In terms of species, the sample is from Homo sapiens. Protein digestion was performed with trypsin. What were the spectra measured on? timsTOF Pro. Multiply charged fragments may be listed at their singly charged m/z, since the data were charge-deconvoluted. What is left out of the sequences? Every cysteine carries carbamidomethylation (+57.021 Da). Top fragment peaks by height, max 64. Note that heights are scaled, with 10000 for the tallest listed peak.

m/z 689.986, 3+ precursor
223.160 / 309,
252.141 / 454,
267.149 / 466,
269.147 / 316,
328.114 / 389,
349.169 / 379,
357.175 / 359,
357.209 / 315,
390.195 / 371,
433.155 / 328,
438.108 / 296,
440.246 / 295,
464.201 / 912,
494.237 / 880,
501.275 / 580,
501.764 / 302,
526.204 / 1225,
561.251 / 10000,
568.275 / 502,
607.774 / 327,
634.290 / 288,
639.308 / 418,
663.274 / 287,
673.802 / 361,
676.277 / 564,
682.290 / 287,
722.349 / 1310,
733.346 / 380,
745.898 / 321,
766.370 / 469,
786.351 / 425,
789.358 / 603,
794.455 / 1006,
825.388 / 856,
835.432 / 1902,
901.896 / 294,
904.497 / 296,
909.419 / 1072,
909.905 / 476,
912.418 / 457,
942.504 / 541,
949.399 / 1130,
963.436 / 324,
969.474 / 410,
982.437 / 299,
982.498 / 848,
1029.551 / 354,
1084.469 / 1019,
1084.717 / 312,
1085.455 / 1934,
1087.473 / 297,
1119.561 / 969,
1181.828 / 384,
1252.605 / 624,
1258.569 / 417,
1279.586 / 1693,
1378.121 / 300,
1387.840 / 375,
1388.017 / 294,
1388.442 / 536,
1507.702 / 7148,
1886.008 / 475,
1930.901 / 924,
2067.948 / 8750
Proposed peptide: HLNEIDLFHCIDPN[+0.9840]DSK, fairly confident
Modifications: deamidation on N14
Calculated monoisotopic mass: 2066.9368 Da
Share of listed intensity explained: 68%
Organism: Homo sapiens
Ion assignments: a2 = 223.160, int DPN[+0.9840] = 328.114, y3 = 349.169, int LNE = 357.175, y4 = 464.201, b4 = 494.237, int HCID = 526.204, y5 = 561.251, y11^2 = 673.802, y6 = 676.277, b6 = 722.349, y7 = 789.358, b7 = 835.432, y15^2 = 909.419, y8 = 949.399, b8 = 982.498, b9 = 1119.561, b10 = 1279.586, b12 = 1507.702, y16 = 1930.901, prec = 2067.948